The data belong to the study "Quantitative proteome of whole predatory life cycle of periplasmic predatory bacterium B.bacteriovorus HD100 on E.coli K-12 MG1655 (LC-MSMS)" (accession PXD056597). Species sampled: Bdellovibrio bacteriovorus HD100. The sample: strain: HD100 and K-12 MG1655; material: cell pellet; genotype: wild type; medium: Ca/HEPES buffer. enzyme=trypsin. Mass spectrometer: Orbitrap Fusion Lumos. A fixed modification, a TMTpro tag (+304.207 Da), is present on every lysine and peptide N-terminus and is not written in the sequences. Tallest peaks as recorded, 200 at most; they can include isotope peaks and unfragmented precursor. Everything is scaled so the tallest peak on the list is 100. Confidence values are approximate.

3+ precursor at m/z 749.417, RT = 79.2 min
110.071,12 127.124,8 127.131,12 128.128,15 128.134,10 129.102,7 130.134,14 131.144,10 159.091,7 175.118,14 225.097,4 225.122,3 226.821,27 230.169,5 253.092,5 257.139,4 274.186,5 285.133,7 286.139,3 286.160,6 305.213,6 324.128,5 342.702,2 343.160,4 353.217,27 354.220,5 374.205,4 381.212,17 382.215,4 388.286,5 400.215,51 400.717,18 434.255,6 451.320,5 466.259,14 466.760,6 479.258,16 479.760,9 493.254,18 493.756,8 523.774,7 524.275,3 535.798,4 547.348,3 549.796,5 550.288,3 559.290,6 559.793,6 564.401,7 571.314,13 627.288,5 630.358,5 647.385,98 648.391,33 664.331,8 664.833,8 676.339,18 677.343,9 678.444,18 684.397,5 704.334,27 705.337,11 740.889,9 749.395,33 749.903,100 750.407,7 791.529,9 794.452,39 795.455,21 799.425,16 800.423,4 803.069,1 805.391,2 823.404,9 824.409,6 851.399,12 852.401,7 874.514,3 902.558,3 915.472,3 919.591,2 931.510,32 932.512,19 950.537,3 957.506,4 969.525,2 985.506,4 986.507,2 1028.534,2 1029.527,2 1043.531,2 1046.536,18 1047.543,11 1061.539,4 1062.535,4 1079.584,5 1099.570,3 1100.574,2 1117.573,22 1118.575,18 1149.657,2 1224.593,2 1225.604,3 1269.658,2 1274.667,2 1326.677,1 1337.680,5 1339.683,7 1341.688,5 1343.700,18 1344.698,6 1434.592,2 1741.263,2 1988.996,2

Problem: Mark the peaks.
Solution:
564.401 → y2 +KL
678.444 → y3 +N
791.529 → y4 +I
919.591 → y5 +Q
434.255 → b1 +E
571.314 → b2 +H
286.160 → b2++
684.397 → b3 +L
342.702 → b3++
799.425 → b4 +D
400.215 → b4++
985.506 → b5 +W
493.254 → b5++
549.796 → b6++ +I
664.331 → b8++ +ND
902.558 → y5-NH3
957.506 → a5
343.160 → int. IND
110.071 → imm H
159.091 → imm W
305.213 → whole tag
127.124 → reporter ion
127.131 → reporter ion
128.128 → reporter ion
128.134 → reporter ion
130.134 → reporter ion
131.144 → reporter ion
400.717 → b4++ isotope
493.756 → b5++ isotope
664.833 → b8++ isotope
800.423 → b4 isotope
986.507 → b5 isotope

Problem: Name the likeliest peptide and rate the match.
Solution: EHLDWINDQINKL - 99%